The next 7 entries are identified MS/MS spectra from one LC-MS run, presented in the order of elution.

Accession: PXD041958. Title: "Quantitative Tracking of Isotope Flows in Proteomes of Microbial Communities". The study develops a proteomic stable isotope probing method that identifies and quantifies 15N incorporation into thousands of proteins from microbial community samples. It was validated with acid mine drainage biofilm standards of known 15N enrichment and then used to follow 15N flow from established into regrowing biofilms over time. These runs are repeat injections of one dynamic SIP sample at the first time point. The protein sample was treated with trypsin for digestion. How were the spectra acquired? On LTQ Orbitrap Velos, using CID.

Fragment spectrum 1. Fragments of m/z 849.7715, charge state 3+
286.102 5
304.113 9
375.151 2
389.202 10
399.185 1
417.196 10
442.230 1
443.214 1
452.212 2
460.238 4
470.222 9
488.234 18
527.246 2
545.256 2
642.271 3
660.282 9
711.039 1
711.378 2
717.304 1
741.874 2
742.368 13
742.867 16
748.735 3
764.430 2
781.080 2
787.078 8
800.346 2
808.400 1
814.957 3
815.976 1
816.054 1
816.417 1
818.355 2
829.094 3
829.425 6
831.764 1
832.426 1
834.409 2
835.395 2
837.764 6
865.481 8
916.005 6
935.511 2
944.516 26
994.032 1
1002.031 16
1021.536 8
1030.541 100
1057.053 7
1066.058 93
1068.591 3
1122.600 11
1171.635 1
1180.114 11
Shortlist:
* TSDIAGDGTTTATVLAHAIYREGVK (probable, 90%)
Peak assignments: b3-H2O 286.102, b3 304.113, int(DGTT) 375.151, a4 389.202, b4-H2O 399.185, b4 417.196, a5 460.238, b5-H2O 470.222, b5 488.234, b6-H2O 527.246, b6 545.256, b7-H2O 642.271, b7 660.282, b8 717.304, y22+++ 748.735, y14++ 764.430, y23+++ 787.078, b9-H2O 800.346, y15++ 814.957, b9 818.355, y16++ 865.481, y17++ 916.005, y18-H2O++ 935.511, y18++ 944.516, y19++ 1002.031, y20-H2O++ 1021.536, y20++ 1030.541, y21-H2O++ 1057.053, y21++ 1066.058, y22++ 1122.600, y23++ 1180.114

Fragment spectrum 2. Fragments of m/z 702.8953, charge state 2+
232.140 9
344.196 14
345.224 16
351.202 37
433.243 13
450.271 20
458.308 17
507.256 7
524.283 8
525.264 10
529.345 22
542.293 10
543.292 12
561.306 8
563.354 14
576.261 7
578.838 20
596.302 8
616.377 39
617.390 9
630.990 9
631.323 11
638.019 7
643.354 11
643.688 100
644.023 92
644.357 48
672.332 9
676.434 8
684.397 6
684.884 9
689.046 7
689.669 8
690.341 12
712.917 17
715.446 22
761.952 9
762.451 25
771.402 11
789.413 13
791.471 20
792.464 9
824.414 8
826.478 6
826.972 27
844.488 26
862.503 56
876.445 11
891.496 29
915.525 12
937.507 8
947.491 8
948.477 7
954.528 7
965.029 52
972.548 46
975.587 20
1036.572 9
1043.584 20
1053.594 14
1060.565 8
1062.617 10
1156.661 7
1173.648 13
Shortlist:
* FTLAGAEVSALLGR (confident, 99%)
Peak assignments: y2 232.140, b3-H2O 344.196, y3 345.224, b4 433.243, y4 458.308, y5 529.345, b6-H2O 543.292, b6 561.306, y12++ 578.838, y6 616.377, b7-H2O 672.332, b7 690.341, y7 715.446, b8-H2O 771.402, b8 789.413, y8-H2O 826.478, y8 844.488, b9 876.445, y9 915.525, b10 947.491, y10-H2O 954.528, y10 972.548, y11 1043.584, b11 1060.565, y12 1156.661, b12 1173.648

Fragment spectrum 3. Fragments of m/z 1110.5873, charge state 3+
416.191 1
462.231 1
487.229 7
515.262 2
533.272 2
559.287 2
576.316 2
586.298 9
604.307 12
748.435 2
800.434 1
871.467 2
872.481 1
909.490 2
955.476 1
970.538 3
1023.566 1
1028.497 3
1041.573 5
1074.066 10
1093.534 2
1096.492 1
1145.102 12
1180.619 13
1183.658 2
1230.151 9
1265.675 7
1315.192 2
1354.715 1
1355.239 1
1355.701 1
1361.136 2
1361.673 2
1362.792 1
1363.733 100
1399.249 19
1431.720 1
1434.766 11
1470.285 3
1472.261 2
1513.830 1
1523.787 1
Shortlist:
* FGVSAAAPVAVAAAPAATAAAAATEEKTEFDVILK (probable, 90%)
Peak assignments: b5 462.231, b6-H2O 515.262, b6 533.272, a7 576.316, b7-H2O 586.298, b7 604.307, b9 800.434, b10 871.467, b11 970.538, b12-H2O 1023.566, b12 1041.573, y21++ 1074.066, y23++ 1145.102, y24++ 1180.619, b14 1183.658, y25++ 1230.151, y26++ 1265.675, y27++ 1315.192, y28-H2O++ 1354.715, y28-NH3++ 1355.239, y28++ 1363.733, y29++ 1399.249, y30++ 1434.766, y31++ 1470.285, y32++ 1513.830

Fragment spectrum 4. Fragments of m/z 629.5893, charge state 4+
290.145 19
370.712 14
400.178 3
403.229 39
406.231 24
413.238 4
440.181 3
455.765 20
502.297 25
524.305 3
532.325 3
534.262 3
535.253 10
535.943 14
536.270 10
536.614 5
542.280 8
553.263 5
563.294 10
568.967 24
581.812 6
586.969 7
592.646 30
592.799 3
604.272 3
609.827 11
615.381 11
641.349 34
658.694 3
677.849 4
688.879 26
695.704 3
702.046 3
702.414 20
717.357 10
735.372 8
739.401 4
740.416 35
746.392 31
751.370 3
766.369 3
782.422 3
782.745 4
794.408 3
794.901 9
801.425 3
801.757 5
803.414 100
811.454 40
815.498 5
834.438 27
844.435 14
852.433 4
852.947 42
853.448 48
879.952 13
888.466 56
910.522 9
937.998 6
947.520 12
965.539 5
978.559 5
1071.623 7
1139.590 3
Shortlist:
* LGEIEVVAVNDLTDTDHLAHLLK (confident, 99%)
Peak assignments: b4 413.238, y9++ 524.305, y14+++ 535.943, b5 542.280, y15+++ 568.967, y10++ 581.812, y16+++ 592.646, b6 641.349, y18+++ 658.694, y12++ 688.879, y20+++ 739.401, b7 740.416, y13++ 746.392, y21+++ 782.422, y14-H2O++ 794.408, y14-NH3++ 794.901, y22+++ 801.425, y22+++ isotope 801.757, y14++ 803.414, b8 811.454, y15-NH3++ 844.435, y15++ 852.947, y15++ isotope 853.448, y16-NH3++ 879.952, y16++ 888.466, b9 910.522, y17++ 937.998, b11 1139.590

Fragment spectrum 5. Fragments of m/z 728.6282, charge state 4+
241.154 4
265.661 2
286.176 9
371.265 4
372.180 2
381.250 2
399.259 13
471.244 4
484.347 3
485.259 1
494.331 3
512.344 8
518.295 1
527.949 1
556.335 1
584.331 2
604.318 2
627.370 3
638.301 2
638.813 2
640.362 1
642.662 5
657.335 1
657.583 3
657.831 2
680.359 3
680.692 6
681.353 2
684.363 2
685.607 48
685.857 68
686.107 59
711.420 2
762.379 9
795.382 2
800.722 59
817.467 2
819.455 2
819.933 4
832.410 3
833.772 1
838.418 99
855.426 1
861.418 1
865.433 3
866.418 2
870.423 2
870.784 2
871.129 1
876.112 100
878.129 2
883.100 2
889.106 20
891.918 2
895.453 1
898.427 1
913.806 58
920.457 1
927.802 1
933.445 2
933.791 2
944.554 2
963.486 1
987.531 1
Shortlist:
* TAIILDDMIDTAGTITHGATAAIDAGARR (probable, 90%)
Peak assignments: y5++ 265.661, b3 286.176, a4 371.265, b4-H2O 381.250, b4 399.259, a5 484.347, b5-H2O 494.331, b5 512.344, y16+++ 527.949, y19+++ 604.318, b6 627.370, y20+++ 642.662, y26++++ 657.335, y26++++ isotope 657.583, y26++++ 2nd isotope 657.831, y21+++ 680.359, y21+++ isotope 680.692, y14++ 684.363, y27++++ 685.607, y27++++ isotope 685.857, y27++++ 2nd isotope 686.107, y23+++ 762.379, y24+++ 800.722, y17++ 819.933, y25+++ 838.418, b8-H2O 855.426, y26+++ 876.112, y27+++ 913.806, b18++ 920.457, y20++ 963.486

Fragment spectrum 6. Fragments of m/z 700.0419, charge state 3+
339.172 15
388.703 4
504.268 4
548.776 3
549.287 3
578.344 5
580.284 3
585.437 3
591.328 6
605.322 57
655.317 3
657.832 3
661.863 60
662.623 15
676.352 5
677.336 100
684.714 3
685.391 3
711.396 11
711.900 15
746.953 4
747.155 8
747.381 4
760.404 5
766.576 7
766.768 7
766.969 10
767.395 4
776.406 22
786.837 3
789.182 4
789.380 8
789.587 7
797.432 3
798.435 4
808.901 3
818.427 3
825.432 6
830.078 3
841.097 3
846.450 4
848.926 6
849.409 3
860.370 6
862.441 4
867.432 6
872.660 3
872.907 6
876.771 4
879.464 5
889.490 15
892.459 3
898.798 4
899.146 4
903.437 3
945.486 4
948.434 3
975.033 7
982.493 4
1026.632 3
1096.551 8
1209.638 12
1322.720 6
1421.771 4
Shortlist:
* TPEEILEGLGGILVPGGFGSR (probable, 90%)
Peak assignments: y7++ 339.172, y8++ 388.703, y6 580.284, y7 677.336, y8 776.406, y9 889.490, b11 1096.551, b12 1209.638, b13 1322.720

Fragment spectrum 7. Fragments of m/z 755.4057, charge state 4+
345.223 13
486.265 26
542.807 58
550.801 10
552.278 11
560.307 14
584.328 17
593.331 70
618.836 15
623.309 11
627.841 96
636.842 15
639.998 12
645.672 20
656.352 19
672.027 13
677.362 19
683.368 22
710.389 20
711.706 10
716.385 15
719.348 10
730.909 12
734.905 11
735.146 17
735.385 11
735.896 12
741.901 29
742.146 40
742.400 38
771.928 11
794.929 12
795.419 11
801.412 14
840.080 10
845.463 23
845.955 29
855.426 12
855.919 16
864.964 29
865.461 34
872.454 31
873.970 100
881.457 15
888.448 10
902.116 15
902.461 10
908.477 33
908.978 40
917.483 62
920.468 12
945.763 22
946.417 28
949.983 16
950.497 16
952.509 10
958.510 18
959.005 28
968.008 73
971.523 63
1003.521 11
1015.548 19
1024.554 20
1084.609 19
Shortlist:
* KAMLEDIAVLTSGTM(ox)IAEDLGLKLENVK (probable, 90%)
Peak assignments: b9++ 486.265, b10++ 542.807, b11-H2O++ 584.328, b11++ 593.331, b12-H2O++ 627.841, b12++ 636.842, y18+++ 645.672, b13-H2O++ 656.352, y19+++ 683.368, y20+++ 716.385, y14++ 794.929, b7 801.412, y15++ 845.463, b16++ 845.955, b8-NH3 855.426, y16-H2O++ 864.964, y16-NH3++ 865.461, b8 872.454, y16++ 873.970, b17++ 881.457, y17-H2O++ 908.477, y17-NH3++ 908.978, y17++ 917.483, y18-H2O++ 959.005, y18++ 968.008, b9 971.523, y19-H2O++ 1015.548, y19++ 1024.554, b10 1084.609